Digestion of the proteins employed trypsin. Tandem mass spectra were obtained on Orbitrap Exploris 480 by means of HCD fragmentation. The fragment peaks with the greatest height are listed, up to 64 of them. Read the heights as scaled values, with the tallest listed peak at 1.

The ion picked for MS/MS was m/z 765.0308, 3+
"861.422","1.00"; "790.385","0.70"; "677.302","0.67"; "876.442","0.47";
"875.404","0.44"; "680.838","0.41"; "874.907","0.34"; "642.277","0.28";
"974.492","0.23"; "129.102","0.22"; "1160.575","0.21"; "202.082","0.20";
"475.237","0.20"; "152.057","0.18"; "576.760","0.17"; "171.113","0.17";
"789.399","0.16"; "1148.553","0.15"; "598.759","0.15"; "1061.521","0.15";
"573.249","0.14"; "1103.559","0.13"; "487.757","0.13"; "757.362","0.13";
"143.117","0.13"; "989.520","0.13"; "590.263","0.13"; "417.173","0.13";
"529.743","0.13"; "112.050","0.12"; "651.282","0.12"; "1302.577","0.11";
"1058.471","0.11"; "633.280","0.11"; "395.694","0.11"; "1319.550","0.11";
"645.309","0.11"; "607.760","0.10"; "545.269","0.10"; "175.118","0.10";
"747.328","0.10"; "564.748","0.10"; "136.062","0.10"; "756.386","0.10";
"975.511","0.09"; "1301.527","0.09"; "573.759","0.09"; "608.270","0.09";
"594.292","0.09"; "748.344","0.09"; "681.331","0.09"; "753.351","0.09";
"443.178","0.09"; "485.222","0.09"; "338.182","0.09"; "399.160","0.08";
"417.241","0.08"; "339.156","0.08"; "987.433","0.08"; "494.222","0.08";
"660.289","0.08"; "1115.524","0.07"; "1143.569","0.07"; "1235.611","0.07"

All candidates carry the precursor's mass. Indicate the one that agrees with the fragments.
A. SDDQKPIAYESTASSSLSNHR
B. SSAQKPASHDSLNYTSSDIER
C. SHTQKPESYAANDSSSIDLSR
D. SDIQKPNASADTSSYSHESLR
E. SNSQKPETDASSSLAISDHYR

E fits best. Compare the matched b and y ions: 2 for A, 2 for B, 3 for C, 1 for D and 25 for E.

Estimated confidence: almost certain, 99%
Matched peaks:
y1+ 175.12
y2+ 338.18
y3+ 475.24
y4+ 590.26
y5+ 677.30
y5++ 339.16
y6+ 790.39
y6++ 395.69
y7+ 861.42
y8+ 974.49
y8++ 487.76
y9+ 1061.52
y10+ 1148.55
y11+ 1235.61
y16++ 874.91
b2+ 202.08
b4+ 417.17
b5+ 545.27
b9+ 987.43
b9++ 494.22
b10+ 1058.47
b10++ 529.74
b11++ 573.25
b13+ 1319.55
b13++ 660.29
y12-NH3++ 645.31
b4-H2O+ 399.16
b7-H2O+ 753.35
b9-H2O++ 485.22
b11-NH3++ 564.75
b12-H2O++ 607.76
b12-NH3++ 608.27
b13-H2O++ 651.28
int. PETD 443.18
y16++ 13C 875.40